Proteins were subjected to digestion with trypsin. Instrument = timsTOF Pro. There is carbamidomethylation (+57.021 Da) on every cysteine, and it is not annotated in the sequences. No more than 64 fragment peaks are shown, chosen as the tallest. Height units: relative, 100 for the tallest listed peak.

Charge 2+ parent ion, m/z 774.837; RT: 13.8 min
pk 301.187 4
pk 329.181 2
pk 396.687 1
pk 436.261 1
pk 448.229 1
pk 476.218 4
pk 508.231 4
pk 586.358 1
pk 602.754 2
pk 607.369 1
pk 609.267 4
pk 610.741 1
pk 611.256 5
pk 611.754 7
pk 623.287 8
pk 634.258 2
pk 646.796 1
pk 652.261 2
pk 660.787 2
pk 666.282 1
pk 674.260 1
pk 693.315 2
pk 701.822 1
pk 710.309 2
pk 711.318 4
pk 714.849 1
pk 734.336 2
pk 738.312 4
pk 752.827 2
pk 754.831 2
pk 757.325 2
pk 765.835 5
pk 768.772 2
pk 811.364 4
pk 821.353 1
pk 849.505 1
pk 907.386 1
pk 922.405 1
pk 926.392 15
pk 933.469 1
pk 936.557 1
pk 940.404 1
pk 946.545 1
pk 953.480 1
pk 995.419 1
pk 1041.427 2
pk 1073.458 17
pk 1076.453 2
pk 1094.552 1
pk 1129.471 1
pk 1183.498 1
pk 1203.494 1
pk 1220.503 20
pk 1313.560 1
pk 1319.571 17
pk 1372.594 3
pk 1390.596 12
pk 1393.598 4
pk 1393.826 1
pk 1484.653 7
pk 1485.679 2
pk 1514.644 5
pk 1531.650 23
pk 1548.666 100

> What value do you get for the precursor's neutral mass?
Mass (neutral) 1547.659 Da, computed as (m/z − 1.00728) × 2.

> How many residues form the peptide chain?
Residue count: 14.

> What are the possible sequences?
ASAVM[Oxidation]FDTTTNSCK [very strong]

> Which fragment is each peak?
301.187 a4, 329.181 b4, 476.218 b5, 609.267 y5, 610.741 y10^2, 623.287 b6, 710.309 y6, 738.312 b7, 765.835 precursor-18^2, 811.364 y7, 821.353 b8-18, 922.405 b9-18, 926.392 y8, 940.404 b9, 1073.458 y9, 1220.503 y10, 1319.571 y11, 1372.594 y12-18, 1390.596 y12, 1548.666 precursor

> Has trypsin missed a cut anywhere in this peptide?
No site was missed.

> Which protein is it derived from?
Uncharacterized protein (AM587_10004340, A0A0W8CW84), residues 1011 to 1024 (shared; other genes: 2).

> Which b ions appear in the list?
b4, b5, b6, b7 and b9.

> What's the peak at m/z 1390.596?
m/z: 1390.596 | Ion: y12 | Description: the last 12 residues (AVMFDTTTNSCK), charge 1+